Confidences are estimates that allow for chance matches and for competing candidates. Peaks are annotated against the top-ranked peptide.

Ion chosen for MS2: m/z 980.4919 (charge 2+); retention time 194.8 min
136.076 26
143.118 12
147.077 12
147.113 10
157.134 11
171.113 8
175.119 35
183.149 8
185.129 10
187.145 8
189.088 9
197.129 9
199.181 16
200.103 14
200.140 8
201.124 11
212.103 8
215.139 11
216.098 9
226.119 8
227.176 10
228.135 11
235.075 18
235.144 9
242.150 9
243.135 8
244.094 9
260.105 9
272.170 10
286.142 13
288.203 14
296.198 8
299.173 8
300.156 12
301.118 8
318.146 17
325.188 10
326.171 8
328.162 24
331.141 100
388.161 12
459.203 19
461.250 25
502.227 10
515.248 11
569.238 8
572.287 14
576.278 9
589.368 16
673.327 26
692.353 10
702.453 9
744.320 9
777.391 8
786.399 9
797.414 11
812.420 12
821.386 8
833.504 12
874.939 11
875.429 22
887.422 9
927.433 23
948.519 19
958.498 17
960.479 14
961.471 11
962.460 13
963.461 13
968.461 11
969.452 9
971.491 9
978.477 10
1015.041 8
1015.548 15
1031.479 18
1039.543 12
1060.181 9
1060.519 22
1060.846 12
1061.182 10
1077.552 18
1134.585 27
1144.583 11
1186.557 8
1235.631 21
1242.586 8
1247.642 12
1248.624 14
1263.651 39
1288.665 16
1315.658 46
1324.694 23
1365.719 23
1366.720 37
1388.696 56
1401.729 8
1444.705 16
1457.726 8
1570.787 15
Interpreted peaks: y12 1388.70; y1 175.12; b3 328.16; y12-64 1324.69; y9-17 1060.52; b4 459.20; y9 1077.55; b5 572.29; b2 200.10; y2 272.17; y8 978.48; precursor-18^2 971.49
Ranking:
1) AQQMLPDVVITDVM(+15.99)MPR - 0.60
2) AQQMLPDVVITDVMM(+15.99)PR - 0.40
These differ only in where the modification sits.
Neutral mass: 1958.969 Da

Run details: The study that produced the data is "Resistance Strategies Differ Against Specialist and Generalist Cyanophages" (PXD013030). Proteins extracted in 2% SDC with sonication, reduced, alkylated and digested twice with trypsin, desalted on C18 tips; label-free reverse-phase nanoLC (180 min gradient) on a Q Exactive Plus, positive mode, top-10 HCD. Sample conditions: organism: Synechococcus; treatment: cyanophage infection. Digestion was done with trypsin. These are HCD spectra.